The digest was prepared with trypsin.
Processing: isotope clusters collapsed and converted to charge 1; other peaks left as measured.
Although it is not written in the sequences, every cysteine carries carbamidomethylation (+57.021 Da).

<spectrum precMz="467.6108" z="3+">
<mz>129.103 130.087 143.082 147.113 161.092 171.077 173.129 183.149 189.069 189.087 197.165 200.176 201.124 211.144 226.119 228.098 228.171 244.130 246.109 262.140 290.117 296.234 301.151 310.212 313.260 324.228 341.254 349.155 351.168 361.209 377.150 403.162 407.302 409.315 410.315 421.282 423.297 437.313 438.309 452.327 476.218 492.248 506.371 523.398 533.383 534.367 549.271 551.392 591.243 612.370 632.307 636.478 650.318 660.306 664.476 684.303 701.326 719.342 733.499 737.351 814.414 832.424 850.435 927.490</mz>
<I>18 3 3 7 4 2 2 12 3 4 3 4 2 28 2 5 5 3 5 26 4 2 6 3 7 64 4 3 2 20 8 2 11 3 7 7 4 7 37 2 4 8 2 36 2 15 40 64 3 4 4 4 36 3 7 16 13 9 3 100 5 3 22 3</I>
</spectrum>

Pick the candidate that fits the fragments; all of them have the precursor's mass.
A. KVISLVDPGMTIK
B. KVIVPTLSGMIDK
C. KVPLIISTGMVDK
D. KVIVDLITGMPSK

Option C, KVPLIISTGMVDK. Ion matches (b and y): 3 for A, 5 for B, 12 for C and 3 for D.

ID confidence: 0.99
Fragment ions: [(129.103, "y(1)-H2O"), (130.087, "y(1)-NH3"), (147.113, "y(1)"), (161.092, "int ST-CO"), (171.077, "int ST-H2O"), (173.129, "int IS-CO"), (189.069, "int GM"), (189.087, "int ST"), (200.176, "a(2)"), (201.124, "int IS"), (211.144, "b(2)-NH3"), (228.098, "int STG-H2O"), (228.171, "b(2)"), (244.130, "y(2)-H2O"), (246.109, "int STG"), (262.140, "y(2)"), (290.117, "int TGM"), (310.212, "int VPL"), (324.228, "b(6)-NH3++"), (361.209, "y(3)"), (377.150, "int STGM"), (403.162, "int GMVD"), (410.315, "a(4)"), (421.282, "b(4)-NH3"), (423.297, "int VPLI"), (437.313, "int PLII"), (438.309, "b(4)"), (492.248, "y(4)"), (523.398, "a(5)"), (533.383, "b(5)-H2O"), (534.367, "b(5)-NH3"), (549.271, "y(5)"), (551.392, "b(5)"), (632.307, "y(6)-H2O"), (636.478, "a(6)"), (650.318, "y(6)"), (664.476, "b(6)"), (719.342, "y(7)-H2O"), (733.499, "b(7)-H2O"), (737.351, "y(7)"), (832.424, "y(8)-H2O"), (850.435, "y(8)")]